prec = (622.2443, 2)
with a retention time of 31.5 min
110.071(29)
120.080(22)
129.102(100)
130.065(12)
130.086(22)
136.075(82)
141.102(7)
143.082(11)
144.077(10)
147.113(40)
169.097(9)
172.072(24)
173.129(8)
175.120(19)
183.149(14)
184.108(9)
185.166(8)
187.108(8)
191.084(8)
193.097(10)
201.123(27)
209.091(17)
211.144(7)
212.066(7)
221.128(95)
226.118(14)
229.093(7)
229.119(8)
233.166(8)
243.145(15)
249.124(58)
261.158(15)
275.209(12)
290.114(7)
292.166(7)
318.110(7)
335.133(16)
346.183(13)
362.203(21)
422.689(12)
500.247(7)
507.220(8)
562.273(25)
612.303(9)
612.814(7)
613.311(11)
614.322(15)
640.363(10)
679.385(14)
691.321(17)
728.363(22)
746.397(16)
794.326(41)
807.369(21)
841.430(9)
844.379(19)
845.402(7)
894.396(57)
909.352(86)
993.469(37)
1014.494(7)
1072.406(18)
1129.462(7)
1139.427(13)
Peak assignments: 175.120 (y(1)) | 346.183 (y(4)) | 562.273 (y(6)) | 691.321 (y(7)) | 794.326 (y(8)) | 909.352 (y(9)) | 1072.406 (y(10)) | 1129.462 (y(11)) | 172.072 (b(2)) | 335.133 (b(3)) | 318.110 (b(3)-NH3) | 144.077 (a(2)) | 136.075 (immonium Y)
Leading candidate: NGYDCECLGGGR, high
Modified residues: none | Chemical formula: C48H74N16O19S2 | Calculated monoisotopic mass: 1242.4758 Da | Bond coverage: 8 of 11 | Protein: 14 kDa phosphohistidine phosphatase (Phpt1, Q9DAK9) | Protein's organism: Mus musculus | Measured neutral mass: 1242.474 Da

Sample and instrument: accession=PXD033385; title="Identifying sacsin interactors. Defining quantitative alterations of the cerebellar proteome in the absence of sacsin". The study covers Homo sapiens and Mus musculus. Experimental condition: strain: C57BL/6; material: cerebellum; genotype: wild type; extract: whole tissue lysate (8 M urea); method: Orbitrap Exploris 480. Proteins were digested with trypsin. The data were collected using HCD fragmentation.